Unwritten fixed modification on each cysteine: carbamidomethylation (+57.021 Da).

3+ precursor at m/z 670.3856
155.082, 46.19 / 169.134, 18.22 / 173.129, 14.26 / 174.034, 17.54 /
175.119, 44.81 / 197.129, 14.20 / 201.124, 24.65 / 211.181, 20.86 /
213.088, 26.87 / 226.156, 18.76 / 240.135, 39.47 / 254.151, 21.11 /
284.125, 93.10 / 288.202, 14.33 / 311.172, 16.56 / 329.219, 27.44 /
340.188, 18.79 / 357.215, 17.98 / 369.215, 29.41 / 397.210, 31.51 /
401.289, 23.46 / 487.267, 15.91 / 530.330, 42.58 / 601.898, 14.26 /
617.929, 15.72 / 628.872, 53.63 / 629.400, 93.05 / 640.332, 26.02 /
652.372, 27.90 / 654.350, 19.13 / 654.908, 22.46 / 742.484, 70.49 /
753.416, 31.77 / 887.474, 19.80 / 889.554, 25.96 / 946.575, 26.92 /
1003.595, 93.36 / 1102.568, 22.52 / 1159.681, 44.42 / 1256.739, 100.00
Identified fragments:
- y1 +R, 175.119
- y2 +L, 288.202
- y3 +L, 401.289
- y4 +E, 530.330
- y5 +V, 629.400
- y6 +I, 742.484
- y7 +F, 889.554
- y8 +G, 946.575
- y9 +G, 1003.595
- y11 +GV, 1159.681
- y12 +P, 1256.739
- y12²⁺, 628.872
- b2 +VT, 201.124
- b4 +GV, 357.215
- b7 +PDA, 640.332
- b8 +I, 753.416
- b3-H2O, 240.135
- a2, 173.129
- a4, 329.219
- int PG, 155.082
- int VP-CO, 169.134
- int VP, 197.129
- int PD, 213.088
- int GVP, 254.151
- int PDA, 284.125
- int PGVG, 311.172
- int PDAI, 397.210
Ranked matches:
  VTGVPDAIPGVGGFIVELLR: high
Mods: none | Chemical formula: C93H153N23O26 | Monoisotopic mass: 2008.1357 Da | Explained intensity: 80% | Backbone bonds with an ion: 14 of 19 | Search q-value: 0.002 | Observed mass: 2008.135 Da

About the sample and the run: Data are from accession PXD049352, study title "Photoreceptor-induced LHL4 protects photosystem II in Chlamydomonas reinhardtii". The sample was sourced from Chlamydomonas reinhardtii. Digestion: trypsin. Tandem mass spectra were obtained on Orbitrap Exploris 480.